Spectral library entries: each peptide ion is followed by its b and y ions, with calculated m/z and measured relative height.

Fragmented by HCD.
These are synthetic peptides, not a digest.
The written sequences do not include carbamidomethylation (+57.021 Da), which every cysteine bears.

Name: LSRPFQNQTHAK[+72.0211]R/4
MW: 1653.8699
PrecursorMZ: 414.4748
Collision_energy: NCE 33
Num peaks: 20
175.12 41 y1
201.12 5 b2
292.17 44 y4++
342.69 12 y5++
357.22 8 b3
375.24 25 y2
433.56 4 y10+++
446.27 93 y3
463.74 10 y7++
485.59 6 y11+++
514.60 38 y12+++
527.77 2 y8++
583.33 100 y4
601.31 4 y9++
601.35 8 b5
649.83 10 y10++
684.38 59 y5
812.44 10 y6
926.48 9 y7
1054.54 3 y8

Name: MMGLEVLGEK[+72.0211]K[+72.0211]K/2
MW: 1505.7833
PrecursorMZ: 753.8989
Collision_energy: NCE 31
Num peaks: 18
147.11 20 y1
263.09 51 b2
320.11 100 b3
347.23 40 y2
423.75 3 y6++
433.19 9 b4
547.34 37 y3
562.24 19 b5
661.30 9 b6
676.39 11 y4
733.41 99 y5
846.49 82 y6
945.56 50 y7
960.45 6 b9
1074.60 69 y8
1187.69 8 y9
1244.71 62 y10
1375.75 3 y11

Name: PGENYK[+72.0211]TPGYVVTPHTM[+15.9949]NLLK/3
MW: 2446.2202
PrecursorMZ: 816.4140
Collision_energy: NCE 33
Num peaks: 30
147.11 49 y1
155.08 25 b2
244.17 8 y4++
260.20 13 y2
284.12 22 b3
381.18 6 b6++
398.17 33 b4
431.70 10 b7++
436.74 16 y7++
485.26 36 y8++
508.74 5 b9++
535.79 8 y9++
561.23 25 b5
590.27 7 b10++
634.36 9 y5
735.41 23 y6
761.35 30 b6
793.42 17 y14++
843.95 7 y15++
862.39 56 b7
872.47 39 y7
969.52 100 y8
1016.47 39 b9
1070.57 33 y9
1169.63 35 y10
1179.53 43 b10
1268.70 11 y11
1278.60 29 b11
1431.77 7 y12
1585.84 10 y14

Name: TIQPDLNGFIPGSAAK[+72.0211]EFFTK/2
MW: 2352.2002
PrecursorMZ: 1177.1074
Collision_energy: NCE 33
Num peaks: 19
147.11 4 y1
215.14 12 b2
248.16 7 y2
343.20 13 b3
395.23 6 y3
542.30 8 y4
627.82 2 y11++
671.34 10 y5
839.43 1 b8
871.46 9 y6
942.49 8 y7
1013.53 4 y8
1100.56 4 y9
1157.58 6 y10
1254.64 100 y11
1367.72 11 y12
1571.81 6 y14
1685.85 4 y15
1798.94 1 y16

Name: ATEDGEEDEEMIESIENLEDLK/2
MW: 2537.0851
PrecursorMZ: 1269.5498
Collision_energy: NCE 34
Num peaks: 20
147.11 49 y1
173.09 26 b2
260.20 57 y2
375.22 62 y3
417.16 16 b4
474.18 13 b5
504.27 51 y4
603.23 16 b6
617.35 41 y5
731.39 75 y6
860.44 89 y7
973.52 36 y8
976.34 11 b9
1060.55 88 y9
1105.38 12 b10
1189.59 100 y10
1302.68 57 y11
1433.72 34 y12
1562.76 18 y13
1806.83 16 y15

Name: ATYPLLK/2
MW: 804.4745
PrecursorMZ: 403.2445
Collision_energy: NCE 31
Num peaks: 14
147.11 25 y1
173.09 45 b2
235.67 4 y4++
260.20 43 y2
317.20 10 y5++
336.16 1 b3
367.73 2 y6++
373.28 16 y3
433.21 1 b4
470.33 100 y4
546.29 5 b5
633.40 92 y5
659.38 1 b6
734.44 17 y6

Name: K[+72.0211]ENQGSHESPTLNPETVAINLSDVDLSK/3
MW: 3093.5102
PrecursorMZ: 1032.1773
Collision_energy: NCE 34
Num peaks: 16
147.11 41 y1
234.14 17 y2
347.23 31 y3
462.26 21 y4
676.35 27 y6
763.38 19 y7
876.47 33 y8
982.42 35 b8
990.51 67 y9
1069.45 40 b9
1103.59 42 y10
1174.63 69 y11
1374.75 31 y13
1380.64 25 b12
1494.68 100 b13
1600.84 25 y15

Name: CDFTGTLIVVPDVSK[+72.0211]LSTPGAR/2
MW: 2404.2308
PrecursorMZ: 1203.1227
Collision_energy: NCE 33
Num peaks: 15
175.12 4 y1
400.23 14 y4
501.28 3 y5
588.31 6 y6
650.35 1 y12++
701.39 3 y7
901.51 2 y8
988.54 6 y9
1087.61 12 y10
1202.64 3 y11
1299.69 100 y12
1398.76 39 y13
1497.83 26 y14
1610.91 13 y15
1724.00 2 y16

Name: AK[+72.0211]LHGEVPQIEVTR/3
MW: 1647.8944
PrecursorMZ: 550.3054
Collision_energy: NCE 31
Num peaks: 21
175.12 100 y1
272.16 30 b2
276.17 9 y2
290.17 13 b5++
354.69 8 b6++
375.24 21 y3
385.24 41 b3
404.22 3 b7++
421.74 65 y7++
452.75 5 b8++
504.28 59 y4
516.78 8 b9++
522.30 8 b4
579.32 9 b5
617.36 59 y5
689.38 6 y12++
708.37 38 b6
745.42 7 y6
807.44 57 b7
842.47 18 y7
1032.55 19 b9

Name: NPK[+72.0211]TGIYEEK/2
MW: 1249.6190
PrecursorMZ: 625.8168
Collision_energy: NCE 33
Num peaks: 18
147.11 20 y1
212.10 6 b2
276.16 34 y2
405.20 15 y3
412.22 19 b3
513.27 4 b4
520.27 3 y8++
568.26 36 y4
568.80 85 y9++
570.29 3 b5
681.35 9 y5
683.37 5 b6
738.37 54 y6
839.41 100 y7
846.44 2 b7
975.48 1 b8
1039.53 31 y8
1136.58 5 y9

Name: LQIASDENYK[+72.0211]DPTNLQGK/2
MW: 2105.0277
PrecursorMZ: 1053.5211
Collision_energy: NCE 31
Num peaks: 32
147.11 3 y1
204.13 26 y2
242.15 100 b2
332.19 19 y3
355.23 32 b3
426.27 7 b4
445.28 10 y4
559.32 13 y5
618.32 1 y10++
628.33 8 b6
660.37 4 y6
675.34 2 y11++
757.37 1 b7
757.42 68 y7
831.39 1 b14++
871.42 2 b8
872.45 36 y8
876.41 1 y15++
932.95 1 y16++
996.98 1 y17++
1034.48 7 b9
1072.56 21 y9
1234.59 1 b10
1235.63 10 y10
1349.67 16 y11
1478.71 8 y12
1593.74 6 y13
1661.77 1 b14
1680.77 14 y14
1751.81 14 y15
1774.85 1 b15
1864.89 9 y16

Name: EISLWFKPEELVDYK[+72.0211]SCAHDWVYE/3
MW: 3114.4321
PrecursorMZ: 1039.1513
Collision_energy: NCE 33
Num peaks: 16
148.06 26 y1
243.13 13 b2
311.12 100 y2
330.17 16 b3
410.19 3 y3
443.25 10 b4
629.33 18 b5
630.32 5 b10++
776.40 11 b6
904.49 5 b7
1130.59 4 b9
1203.08 4 b19++
1259.63 11 b10
1372.71 6 b11
1471.78 4 b12
1586.81 7 b13

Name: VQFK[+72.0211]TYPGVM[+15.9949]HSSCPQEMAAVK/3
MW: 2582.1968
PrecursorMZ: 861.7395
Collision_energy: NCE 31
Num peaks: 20
147.11 35 y1
159.11 1 y3++
228.13 100 b2
246.18 19 y2
317.22 9 y3
375.20 19 b3
388.26 8 y4
517.24 1 y9++
519.30 3 y5
575.32 9 b4
604.28 4 y11++
648.34 6 y6
676.37 2 b5
732.35 7 b12++
872.89 24 y16++
936.48 3 b7
1207.54 10 y11
1376.67 1 b11
1710.76 1 b14
1935.87 1 b16

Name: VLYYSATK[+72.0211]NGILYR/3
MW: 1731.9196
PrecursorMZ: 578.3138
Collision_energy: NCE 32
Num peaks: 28
175.12 50 y1
213.16 97 b2
282.68 1 y4++
338.18 50 y2
376.22 30 b3
451.27 100 y3
468.27 9 y7++
499.76 3 b8++
518.79 5 y8++
539.29 12 b4
564.35 16 y4
585.30 8 b10++
597.83 2 y10++
621.37 99 y5
626.32 3 b5
679.36 7 y11++
697.36 23 b6
735.41 100 y6
779.91 1 b13++
798.40 8 b7
817.43 7 y13++
935.53 23 y7
1036.58 14 y8
1107.62 9 y9
1169.58 4 b10
1194.65 12 y10
1282.67 1 b11
1395.75 1 b12